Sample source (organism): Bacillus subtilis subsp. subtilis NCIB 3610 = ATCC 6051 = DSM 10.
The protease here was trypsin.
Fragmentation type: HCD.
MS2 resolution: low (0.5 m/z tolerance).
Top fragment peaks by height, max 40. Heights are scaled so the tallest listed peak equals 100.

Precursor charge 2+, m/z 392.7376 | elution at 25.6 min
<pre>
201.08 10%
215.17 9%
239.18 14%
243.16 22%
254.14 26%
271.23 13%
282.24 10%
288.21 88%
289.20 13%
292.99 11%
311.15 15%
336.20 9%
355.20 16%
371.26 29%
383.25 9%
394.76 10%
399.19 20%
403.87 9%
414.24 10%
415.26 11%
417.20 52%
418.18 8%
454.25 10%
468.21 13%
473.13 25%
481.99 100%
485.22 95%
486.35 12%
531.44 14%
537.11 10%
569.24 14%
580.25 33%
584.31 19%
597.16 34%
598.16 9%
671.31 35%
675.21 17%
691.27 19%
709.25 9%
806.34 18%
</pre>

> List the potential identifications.
ISVPVNR
Reliability: 95%

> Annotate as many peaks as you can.
b_2: 201.08
y_4²⁺: 243.16
b_3-H2O: 282.24
y_6²⁺: 336.20
y_4-NH3 or a_5: 468.21
y_4: 485.22
y_4 isotope: 486.35
y_5: 584.31
y_6: 671.31

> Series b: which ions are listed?
b2.

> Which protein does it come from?
tRNA uridine(34) hydroxylase (trhO, O31457), residues 232 to 238.

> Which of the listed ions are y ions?
y4, y5 and y6.